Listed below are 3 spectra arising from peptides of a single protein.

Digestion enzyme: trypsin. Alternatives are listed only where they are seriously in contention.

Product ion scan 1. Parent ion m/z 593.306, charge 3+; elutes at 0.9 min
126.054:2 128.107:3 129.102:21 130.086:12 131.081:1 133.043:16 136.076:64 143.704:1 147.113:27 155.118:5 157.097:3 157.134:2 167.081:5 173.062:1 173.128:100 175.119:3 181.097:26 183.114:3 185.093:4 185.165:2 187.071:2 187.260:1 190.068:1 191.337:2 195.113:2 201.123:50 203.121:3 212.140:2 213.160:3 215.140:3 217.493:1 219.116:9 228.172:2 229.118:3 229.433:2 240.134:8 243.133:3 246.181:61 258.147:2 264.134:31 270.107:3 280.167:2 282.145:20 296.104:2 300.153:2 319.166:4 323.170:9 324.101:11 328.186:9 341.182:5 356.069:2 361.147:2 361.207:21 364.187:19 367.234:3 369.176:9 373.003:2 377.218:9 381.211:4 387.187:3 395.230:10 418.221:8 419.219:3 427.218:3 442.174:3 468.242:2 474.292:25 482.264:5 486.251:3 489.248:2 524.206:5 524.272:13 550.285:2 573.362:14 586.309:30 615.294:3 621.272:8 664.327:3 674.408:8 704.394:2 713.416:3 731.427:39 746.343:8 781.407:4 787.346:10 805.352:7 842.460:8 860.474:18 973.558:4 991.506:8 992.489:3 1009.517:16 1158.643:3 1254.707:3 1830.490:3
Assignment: SLYC[+57.0215]PPSLEGTVIDVK
Confidence: confident, 99%
Peak labels: 129.102 = y1-H2O, 130.086 = y1-NH3, 133.043 = Imm-C(cam), 136.076 = Imm-Y, 147.113 = y1, 157.097 = int PS-CO, 167.081 = int PS-H2O, 173.128 = a2, 183.114 = b2-H2O, 185.093 = int PS, 185.165 = int VI-CO, 187.071 = int EG, 195.113 = int PP, 201.123 = b2, 213.160 = int VI, 215.140 = int LE-CO, 228.172 = y2-H2O, 229.118 = int ID, 240.134 = int GTV-H2O, 243.133 = int LE, 246.181 = y2, 258.147 = int GTV, 264.134 = int PPS-H2O, 282.145 = int PPS, 296.104 = int YC[+57.0215]-CO, 300.153 = int LEG, 324.101 = int YC[+57.0215], 328.186 = int VID, 361.207 = y3, 364.187 = b3, 387.187 = int SLEG, 395.230 = int PPSL, 427.218 = int PSLE, 442.174 = int C[+57.0215]PPS, 474.292 = y4, 524.272 = int PPSLE, 573.362 = y5, 621.272 = b5, 674.408 = y6, 713.416 = y7-H2O, 731.427 = y7, 787.346 = b7-H2O, 805.352 = b7, 842.460 = y8-H2O, 860.474 = y8, 973.558 = y9, 1254.707 = y12

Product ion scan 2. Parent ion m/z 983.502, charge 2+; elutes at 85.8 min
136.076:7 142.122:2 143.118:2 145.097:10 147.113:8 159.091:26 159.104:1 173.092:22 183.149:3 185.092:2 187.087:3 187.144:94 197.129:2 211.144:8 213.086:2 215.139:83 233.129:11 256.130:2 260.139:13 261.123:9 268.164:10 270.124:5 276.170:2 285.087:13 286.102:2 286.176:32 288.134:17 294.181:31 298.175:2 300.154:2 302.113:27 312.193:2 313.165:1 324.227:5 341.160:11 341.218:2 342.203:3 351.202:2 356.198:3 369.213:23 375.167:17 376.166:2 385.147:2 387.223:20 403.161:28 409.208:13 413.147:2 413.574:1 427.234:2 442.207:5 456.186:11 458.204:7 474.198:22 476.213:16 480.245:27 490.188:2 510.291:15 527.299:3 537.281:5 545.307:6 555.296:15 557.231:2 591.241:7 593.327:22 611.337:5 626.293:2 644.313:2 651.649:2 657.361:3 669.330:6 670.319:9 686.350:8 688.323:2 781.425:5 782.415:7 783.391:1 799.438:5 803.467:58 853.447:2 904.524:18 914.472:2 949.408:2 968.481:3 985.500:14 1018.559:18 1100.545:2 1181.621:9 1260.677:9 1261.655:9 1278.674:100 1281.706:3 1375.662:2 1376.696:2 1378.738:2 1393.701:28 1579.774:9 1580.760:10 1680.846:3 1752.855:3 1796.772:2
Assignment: TIATWDPYNTPIIADFK
Confidence: confident, 99%
Peak labels: 136.076 = Imm-Y, 145.097 = int AT-CO, 147.113 = y1, 159.091 = Imm-W, 173.092 = int AT, 183.149 = int PI-CO, 185.092 = int DP-CO, 187.144 = a2, 197.129 = b2-H2O, 211.144 = int PI, 213.086 = int DP, 215.139 = b2, 233.129 = int PY-CO, 260.139 = int TW-CO, 261.123 = int PY, 268.164 = b3-H2O, 270.124 = int TW-H2O, 276.170 = y2-H2O, 286.176 = b3, 288.134 = int TW, 294.181 = y2, 300.154 = int IAD, 302.113 = int WD, 312.193 = int TPI, 324.227 = int PII, 369.213 = b4-H2O, 375.167 = int PYN, 376.166 = int PYN+i, 385.147 = int TWD-H2O, 387.223 = b4, 403.161 = int TWD, 409.208 = y3, 474.198 = int ATWD, 476.213 = int PYNT, 480.245 = y4, 490.188 = int DPYN, 510.291 = int PIIAD, 555.296 = b5-H2O, 593.327 = y5, 657.361 = int PIIADF, 670.319 = b6-H2O, 686.350 = int PYNTPI, 688.323 = b6, 803.467 = y7, 1018.559 = y9, 1181.621 = y10, 1261.655 = y11-NH3, 1278.674 = y11, 1393.701 = y12, 1579.774 = y13, 1580.760 = y13+i

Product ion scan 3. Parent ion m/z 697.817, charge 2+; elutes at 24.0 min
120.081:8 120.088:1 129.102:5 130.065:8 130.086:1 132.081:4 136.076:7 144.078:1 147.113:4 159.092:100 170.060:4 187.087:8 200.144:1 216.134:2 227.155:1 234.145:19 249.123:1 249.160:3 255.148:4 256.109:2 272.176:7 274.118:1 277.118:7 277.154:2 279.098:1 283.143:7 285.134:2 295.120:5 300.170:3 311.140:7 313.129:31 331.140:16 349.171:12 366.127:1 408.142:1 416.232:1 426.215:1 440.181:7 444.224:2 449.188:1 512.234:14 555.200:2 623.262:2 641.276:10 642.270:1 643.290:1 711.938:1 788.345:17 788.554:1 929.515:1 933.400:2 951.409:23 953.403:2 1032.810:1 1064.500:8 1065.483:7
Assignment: GSWLYFEYDSK
Confidence: confident, 99%
Peak labels: 120.081 = Imm-F, 129.102 = y1-H2O, 130.086 = y1-NH3, 136.076 = Imm-Y, 147.113 = y1, 159.092 = Imm-W, 216.134 = y2-H2O, 234.145 = y2, 249.123 = int FE-CO, 249.160 = int LY-CO, 256.109 = int SW-H2O, 272.176 = int WL-CO, 274.118 = int SW, 277.118 = int FE, 277.154 = int LY, 279.098 = int YD, 283.143 = int YF-CO, 300.170 = int WL, 311.140 = int YF, 313.129 = b3-H2O, 331.140 = b3, 349.171 = y3, 366.127 = int YDS, 408.142 = int EYD, 416.232 = a4, 426.215 = b4-H2O, 440.181 = int YFE, 444.224 = b4, 512.234 = y4, 555.200 = int FEYD, 623.262 = y5-H2O, 641.276 = y5, 642.270 = y5+i, 788.345 = y6, 933.400 = y7-H2O, 951.409 = y7, 1064.500 = y8

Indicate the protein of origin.
Bifunctional DNA-directed RNA polymerase subunit beta-beta' (rpoBC, O25806, Helicobacter pylori).